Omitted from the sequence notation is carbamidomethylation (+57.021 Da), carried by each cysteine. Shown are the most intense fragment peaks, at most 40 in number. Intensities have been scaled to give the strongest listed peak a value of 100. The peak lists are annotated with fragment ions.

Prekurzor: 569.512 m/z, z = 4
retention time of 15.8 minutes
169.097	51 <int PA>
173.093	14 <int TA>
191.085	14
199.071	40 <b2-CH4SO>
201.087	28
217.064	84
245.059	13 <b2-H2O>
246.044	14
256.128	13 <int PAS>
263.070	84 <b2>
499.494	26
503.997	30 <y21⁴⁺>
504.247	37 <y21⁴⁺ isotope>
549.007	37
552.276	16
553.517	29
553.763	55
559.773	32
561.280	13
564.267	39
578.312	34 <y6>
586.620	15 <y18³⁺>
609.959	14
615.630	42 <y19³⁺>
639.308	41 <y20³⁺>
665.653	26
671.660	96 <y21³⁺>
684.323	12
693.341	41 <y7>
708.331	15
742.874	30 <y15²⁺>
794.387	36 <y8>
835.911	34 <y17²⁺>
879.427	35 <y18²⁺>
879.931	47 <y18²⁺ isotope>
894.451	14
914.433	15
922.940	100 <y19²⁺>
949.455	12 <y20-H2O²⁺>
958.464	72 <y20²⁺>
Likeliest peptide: M(+15.99)DPASSGEGRPVSGHTDTTASAK - 0.90
Monoisotopic mass: 2274.0183 Da
Bond coverage: 9 of 22
Protein: G protein-regulated inducer of neurite outgrowth 1 (GPRIN1, Q7Z2K8)
Protein positions: 377-399
Species: Homo sapiens
Measured neutral mass: 2274.019 Da
Residues whose order the peaks leave open: M1-D2, G7-E8, G9-H15, T18-K23

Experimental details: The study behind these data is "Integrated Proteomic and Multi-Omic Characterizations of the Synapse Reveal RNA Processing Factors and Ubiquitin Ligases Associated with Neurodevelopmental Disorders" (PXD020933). The study covers Homo sapiens and Mus musculus. Sample conditions: strain: hiPSC-derived induced neurons; material: induced neurons; time: 3 weeks; extract: postsynaptic density fraction. Digestion of the proteins employed trypsin. Tandem mass spectra were obtained on Q Exactive by means of HCD fragmentation.